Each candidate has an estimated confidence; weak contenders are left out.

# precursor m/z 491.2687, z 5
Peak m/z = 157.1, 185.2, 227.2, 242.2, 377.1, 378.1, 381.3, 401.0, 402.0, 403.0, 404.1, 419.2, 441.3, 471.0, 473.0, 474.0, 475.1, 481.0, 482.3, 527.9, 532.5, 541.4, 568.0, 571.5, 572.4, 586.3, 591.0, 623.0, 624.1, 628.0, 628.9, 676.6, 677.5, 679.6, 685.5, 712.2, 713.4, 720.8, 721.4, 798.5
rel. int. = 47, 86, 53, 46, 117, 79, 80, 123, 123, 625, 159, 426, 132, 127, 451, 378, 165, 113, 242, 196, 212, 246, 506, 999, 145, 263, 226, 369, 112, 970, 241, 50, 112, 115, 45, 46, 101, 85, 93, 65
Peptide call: IALQDKEITSVLSNLHE[+57.0215]SNKR
Confidence: outside chance
Could also be: IALQDKEITSVLSNLH[+57.0215]ESNKR, outside chance; IALQDKEITSVLSNLHESNK[+57.0215]R, outside chance
Precursor neutral mass: 2451.307 Da
Matched peaks (top candidate):
571.5 → y9++
628.0 → y10++
419.2 → y10+++
541.4 → b5+
591.0 → b11-H2O++
527.9 → y8++
471.0 → y7++
679.6 → b18+++
481.0 → y12+++
677.5 → y11++
185.2 → b2+
720.8 → y12++
798.5 → b7+
676.6 → y17+++

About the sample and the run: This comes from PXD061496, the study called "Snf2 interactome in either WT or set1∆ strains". Organism of origin: Saccharomyces cerevisiae. Snf2-GFP nanobody pull-downs; proteins stacked in NuPAGE gel, in-gel trypsin digestion. Conditions of this sample: material: Snf2-GFP affinity purification; extract: GFP nanobody pull-down, in-gel trypsin digest. enzyme=trypsin. What were the spectra measured on? Orbitrap Fusion. Fragment m/z values are accurate only to about 0.5.